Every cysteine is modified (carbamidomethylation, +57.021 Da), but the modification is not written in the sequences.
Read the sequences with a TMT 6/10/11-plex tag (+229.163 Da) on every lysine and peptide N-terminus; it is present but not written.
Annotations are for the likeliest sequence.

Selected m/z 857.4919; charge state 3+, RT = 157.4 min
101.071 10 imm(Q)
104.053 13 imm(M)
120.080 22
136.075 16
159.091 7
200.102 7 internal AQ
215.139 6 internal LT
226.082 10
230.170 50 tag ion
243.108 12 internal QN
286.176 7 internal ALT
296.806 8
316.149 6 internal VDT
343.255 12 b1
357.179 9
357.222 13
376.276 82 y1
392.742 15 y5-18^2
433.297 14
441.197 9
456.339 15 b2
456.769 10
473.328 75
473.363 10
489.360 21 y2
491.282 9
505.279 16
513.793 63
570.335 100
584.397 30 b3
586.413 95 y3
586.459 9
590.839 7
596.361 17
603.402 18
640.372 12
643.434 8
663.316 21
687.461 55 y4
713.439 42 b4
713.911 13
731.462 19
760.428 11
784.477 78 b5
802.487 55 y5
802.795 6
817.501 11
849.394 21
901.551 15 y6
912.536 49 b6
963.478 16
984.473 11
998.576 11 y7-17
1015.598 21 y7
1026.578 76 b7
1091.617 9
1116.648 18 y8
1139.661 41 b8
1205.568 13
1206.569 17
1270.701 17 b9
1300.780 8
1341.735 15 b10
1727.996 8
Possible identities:
1. ILQEAQNLMALTNVDTPLK (confidence 0.99)
Modified residues: only the fixed ones
Elemental formula: C108[13C]8H198N26[15N]2O34S
Calculated mass: 2569.4555 Da
Error: -0.6 ppm
Bonds covered: 18 of 18
Taxon: Felis catus
Order not fixed by the main ion series: none

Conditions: The sample comes from Felis catus. Sample conditions: material: kidney medulla. The protease used was trypsin. Data were collected on Orbitrap Fusion Lumos.